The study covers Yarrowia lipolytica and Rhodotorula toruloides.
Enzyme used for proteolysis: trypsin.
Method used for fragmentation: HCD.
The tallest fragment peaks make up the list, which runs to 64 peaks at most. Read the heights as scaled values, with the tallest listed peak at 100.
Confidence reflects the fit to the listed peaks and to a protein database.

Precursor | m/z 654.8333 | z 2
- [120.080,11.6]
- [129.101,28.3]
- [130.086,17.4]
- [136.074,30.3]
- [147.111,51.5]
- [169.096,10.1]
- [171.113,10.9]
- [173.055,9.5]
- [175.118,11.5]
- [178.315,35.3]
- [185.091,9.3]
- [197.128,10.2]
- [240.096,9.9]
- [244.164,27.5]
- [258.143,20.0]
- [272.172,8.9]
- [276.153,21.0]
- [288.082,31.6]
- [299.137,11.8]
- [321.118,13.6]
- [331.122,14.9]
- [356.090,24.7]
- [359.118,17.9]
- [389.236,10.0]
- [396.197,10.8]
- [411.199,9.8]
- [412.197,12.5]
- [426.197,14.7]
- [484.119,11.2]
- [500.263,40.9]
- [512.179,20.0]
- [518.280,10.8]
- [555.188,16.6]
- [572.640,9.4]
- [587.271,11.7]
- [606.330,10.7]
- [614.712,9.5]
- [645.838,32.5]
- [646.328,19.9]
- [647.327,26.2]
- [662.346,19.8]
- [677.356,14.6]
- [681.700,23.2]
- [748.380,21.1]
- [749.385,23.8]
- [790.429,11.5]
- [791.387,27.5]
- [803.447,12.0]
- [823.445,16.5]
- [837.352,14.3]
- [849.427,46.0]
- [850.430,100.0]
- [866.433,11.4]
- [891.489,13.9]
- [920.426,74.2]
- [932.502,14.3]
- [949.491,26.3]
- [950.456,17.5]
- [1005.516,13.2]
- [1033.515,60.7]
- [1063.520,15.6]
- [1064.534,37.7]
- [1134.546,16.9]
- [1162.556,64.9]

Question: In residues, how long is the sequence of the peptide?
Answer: Length: 10 residues.

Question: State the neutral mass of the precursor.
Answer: Neutral mass: 1307.652 Da; formula: (m/z − 1.00728) × 2.

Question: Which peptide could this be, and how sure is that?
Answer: RFNMIEELEK
How sure: very high

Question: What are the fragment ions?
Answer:
immonium F	120.080
y1-H2O	129.101
y1-NH3	130.086
y1	147.111
y2-H2O	258.143
y2	276.153
y3	389.236
b6²⁺	396.197
y4-H2O	500.263
y4	518.280
precursor-H2O²⁺	645.838
precursor-NH3²⁺	646.328
y5	647.327
b5	662.346
b6	791.387
b7	920.426
a8	1005.516
b8	1033.515
y9-H2O	1134.546
b9	1162.556
Further peaks fit a co-eluting peptide: GDDAVTTFPMPR [z=2] - b2 173.055, y1 175.118, y2 272.172, b3 288.082, b4 359.118, y6 748.380, y7 849.427